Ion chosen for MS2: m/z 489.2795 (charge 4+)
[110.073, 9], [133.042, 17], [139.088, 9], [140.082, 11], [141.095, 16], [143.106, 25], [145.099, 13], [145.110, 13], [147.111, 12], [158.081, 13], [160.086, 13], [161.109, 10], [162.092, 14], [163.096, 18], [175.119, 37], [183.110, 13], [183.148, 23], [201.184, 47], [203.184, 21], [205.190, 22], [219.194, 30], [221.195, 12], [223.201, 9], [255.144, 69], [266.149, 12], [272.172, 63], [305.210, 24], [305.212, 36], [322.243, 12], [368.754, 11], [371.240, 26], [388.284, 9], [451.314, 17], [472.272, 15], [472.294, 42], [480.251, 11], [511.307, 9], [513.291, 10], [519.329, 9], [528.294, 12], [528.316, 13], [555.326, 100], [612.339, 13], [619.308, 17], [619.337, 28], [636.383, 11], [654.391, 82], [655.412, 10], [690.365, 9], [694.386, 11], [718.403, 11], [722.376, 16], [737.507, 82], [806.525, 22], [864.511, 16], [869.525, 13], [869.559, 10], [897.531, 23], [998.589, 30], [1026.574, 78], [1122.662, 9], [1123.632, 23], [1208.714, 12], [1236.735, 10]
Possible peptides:
1) [iTRAQ8plex]-K[iTRAQ8plex]C[Carbamidomethyl]EPIVM[Oxidation]TVPR (confidence 99%)
Chemical formula: C71[13C]14H148N22[15N]2O23S2; Precursor mass error: -5.7 ppm; Matched intensity: 51%; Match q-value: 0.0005; Species: Felis catus; Precursor neutral mass: 1953.089 Da
What each peak is: y(5)-CH4SO 555.326; b(1) 737.507; y(6)-CH4SO 654.391; b(3) 1026.574; y(2)-NH3 255.144; y(2) 272.172; y(4) 472.294; y(1) 175.119; whole tag 305.212; a(3) 998.589; y(3) 371.240; b(4) 1123.632; b(2) 897.531; imm(C(cam)) 133.042; y(6) 718.403; b(5) 1236.735; a(2) 869.559

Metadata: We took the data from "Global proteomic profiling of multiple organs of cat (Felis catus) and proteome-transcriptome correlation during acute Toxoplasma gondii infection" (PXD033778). The sample was obtained from Felis catus. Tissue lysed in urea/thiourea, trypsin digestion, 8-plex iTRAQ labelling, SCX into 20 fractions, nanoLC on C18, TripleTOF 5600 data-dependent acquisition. The sample: time: 7 days post-infection. Proteins were digested with trypsin. Recorded on TripleTOF 5600.